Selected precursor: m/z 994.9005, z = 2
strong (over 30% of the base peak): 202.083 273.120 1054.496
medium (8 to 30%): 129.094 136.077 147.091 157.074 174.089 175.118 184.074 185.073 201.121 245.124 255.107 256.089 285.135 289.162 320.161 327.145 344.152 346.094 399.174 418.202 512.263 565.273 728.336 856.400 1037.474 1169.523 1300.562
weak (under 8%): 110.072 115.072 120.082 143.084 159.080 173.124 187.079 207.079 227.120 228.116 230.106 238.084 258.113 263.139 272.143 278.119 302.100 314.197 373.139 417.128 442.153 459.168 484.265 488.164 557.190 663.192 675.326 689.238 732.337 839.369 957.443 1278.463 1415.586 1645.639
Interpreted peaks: 175.118 y(1), 289.162 y(2), 418.202 y(3), 565.273 y(4), 728.336 y(5), 856.400 y(6), 957.443 y(7), 1054.496 y(8), 1169.523 y(9), 1300.562 y(10), 1415.586 y(11), 1645.639 y(13), 202.083 b(2), 273.120 b(3), 344.152 b(4), 689.238 b(7), 839.369 y(6)-NH3, 1037.474 y(8)-NH3, 184.074 b(2)-H2O, 255.107 b(3)-H2O, 442.153 b(5)-NH3, 174.089 a(2), 245.124 a(3), 302.100 internal ADD, 417.128 internal ADDD, 120.082 Imm-F, 136.077 Imm-Y
Assignment: NSAADDDMDPTQYFENR - 99%
Error: +0.5 ppm
Bond coverage: 14 of 16
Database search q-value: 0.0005
Order not fixed by the main ion series: N1-S2

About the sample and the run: Source species: Solanum tuberosum. Sample details: material: tuber tissue. The peptides come from proteins digested with trypsin. MS/MS acquired on Q Exactive.